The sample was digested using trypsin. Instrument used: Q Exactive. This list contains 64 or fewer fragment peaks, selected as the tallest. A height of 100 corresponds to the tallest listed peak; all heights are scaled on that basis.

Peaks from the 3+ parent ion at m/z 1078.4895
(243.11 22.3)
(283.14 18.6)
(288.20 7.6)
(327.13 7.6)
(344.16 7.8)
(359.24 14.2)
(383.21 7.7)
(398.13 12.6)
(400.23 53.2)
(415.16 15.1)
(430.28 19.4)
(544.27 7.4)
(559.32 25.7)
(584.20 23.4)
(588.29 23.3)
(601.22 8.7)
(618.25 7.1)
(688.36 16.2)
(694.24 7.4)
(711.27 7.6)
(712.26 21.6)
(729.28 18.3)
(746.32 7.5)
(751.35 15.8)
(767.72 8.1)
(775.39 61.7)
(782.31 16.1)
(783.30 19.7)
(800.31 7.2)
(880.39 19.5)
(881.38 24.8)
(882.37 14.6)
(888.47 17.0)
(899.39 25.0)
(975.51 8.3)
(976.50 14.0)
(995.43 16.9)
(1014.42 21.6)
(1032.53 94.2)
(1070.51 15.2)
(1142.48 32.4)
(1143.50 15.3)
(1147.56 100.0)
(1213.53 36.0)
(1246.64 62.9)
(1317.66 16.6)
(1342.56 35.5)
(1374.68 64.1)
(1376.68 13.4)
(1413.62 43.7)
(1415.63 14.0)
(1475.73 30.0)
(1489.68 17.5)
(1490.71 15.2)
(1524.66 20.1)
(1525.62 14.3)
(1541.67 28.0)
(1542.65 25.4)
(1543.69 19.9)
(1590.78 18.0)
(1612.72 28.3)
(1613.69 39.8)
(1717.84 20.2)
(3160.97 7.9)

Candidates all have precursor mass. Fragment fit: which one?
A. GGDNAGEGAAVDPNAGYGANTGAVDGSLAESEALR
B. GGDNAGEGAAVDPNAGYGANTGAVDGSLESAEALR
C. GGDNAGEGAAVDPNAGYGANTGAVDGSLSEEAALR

(C)
Matched b and y ions per candidate: 18 for A, 19 for B and 21 for C.

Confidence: 99%
Fragment matches: 1147.56 = y11; 1032.53 = y10; 1374.68 = y14; 1246.64 = y12; 775.39 = y7; 1475.73 = y15; 559.32 = y5; 899.39 = b11; 881.38 = b11-H2O; 584.20 = b7-NH3; 243.11 = internal NAG; 712.26 = b9-NH3; 1014.42 = b12; 1717.84 = y18; 783.30 = b10-NH3; 430.28 = y4; 283.14 = internal PNA; 729.28 = b9; 888.47 = y8; 1317.66 = y13; 688.36 = y6; 782.31 = b10-H2O; 415.16 = b5; 882.37 = b11-NH3; 359.24 = y3; 398.13 = b5-NH3; 601.22 = b7; 975.51 = y9; 344.16 = internal GANT; 288.20 = y2; 711.27 = b9-H2O; 327.13 = internal DPN; 800.31 = b10